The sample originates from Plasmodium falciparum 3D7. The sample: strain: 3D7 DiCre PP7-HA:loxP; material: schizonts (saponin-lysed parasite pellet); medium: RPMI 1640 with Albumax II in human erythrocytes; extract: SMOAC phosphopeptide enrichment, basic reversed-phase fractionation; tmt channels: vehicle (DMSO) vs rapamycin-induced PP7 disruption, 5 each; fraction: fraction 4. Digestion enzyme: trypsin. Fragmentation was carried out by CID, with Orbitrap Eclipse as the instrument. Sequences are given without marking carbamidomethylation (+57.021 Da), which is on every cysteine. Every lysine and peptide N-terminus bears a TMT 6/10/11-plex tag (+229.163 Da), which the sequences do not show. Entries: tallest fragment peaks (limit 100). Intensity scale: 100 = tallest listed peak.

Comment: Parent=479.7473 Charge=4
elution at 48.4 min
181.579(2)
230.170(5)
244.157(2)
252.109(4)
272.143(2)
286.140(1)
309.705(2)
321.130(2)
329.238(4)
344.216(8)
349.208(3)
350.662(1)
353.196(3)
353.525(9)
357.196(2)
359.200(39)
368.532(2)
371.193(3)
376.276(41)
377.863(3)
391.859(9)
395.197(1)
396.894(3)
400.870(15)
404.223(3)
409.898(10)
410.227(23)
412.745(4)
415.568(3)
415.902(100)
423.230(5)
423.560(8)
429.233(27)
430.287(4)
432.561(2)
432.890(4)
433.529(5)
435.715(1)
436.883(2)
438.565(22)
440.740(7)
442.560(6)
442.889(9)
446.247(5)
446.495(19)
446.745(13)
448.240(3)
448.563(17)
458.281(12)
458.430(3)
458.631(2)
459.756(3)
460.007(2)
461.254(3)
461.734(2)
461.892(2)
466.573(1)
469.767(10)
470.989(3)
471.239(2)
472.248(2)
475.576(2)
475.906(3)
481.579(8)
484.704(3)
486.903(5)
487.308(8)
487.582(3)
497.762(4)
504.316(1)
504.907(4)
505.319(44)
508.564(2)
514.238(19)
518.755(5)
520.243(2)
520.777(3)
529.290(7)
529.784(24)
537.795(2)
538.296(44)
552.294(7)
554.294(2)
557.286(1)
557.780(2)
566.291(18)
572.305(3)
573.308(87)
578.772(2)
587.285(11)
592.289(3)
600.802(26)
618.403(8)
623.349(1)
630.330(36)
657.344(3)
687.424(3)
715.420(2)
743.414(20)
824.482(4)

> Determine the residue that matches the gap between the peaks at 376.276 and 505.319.
The peaks are 129.043 apart, matching glutamate (E) with residue mass 129.043.

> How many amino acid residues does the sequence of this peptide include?
The peptide has 12 residues.

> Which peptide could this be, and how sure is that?
VEDGIHNHS[+79.9663]LEK 0.99

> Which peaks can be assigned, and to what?
230.170 intact tag; 244.157 y2-H2O²⁺; 252.109 internal-HN; 286.140 internal-DGI; 309.705 y3²⁺; 329.238 b1; 344.216 y4-H3PO4²⁺; 376.276 y1; 377.863 b8³⁺; 391.859 y7³⁺; 412.745 y5-H3PO4²⁺; 430.287 a2; 433.529 b9³⁺; 440.740 b6²⁺; 448.563 y9³⁺; 458.281 b2; 461.734 y5²⁺; 469.767 y6-H3PO4²⁺; 486.903 y10³⁺; 487.308 y2-H2O; 497.762 b7²⁺; 505.319 y2; 514.238 b11³⁺; 518.755 y6²⁺; 538.296 y7-H3PO4²⁺; 557.286 b8-H2O²⁺; 557.780 b8-NH3²⁺; 566.291 b8²⁺; 573.308 b3; 578.772 y7-NH3²⁺; 587.285 y7²⁺; 600.802 b9-H3PO4²⁺; 618.403 y3; 623.349 y9-H3PO4²⁺; 630.330 b4; 657.344 b10-H3PO4²⁺; 687.424 y4-H3PO4; 715.420 a5; 743.414 b5; 824.482 y5-H3PO4

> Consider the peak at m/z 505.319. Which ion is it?
That peak, m/z 505.319, is y2: the last 2 residues (EK), charge 1+.

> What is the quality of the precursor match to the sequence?
The deviation from the calculated m/z of 479.7474 is -0.3 ppm.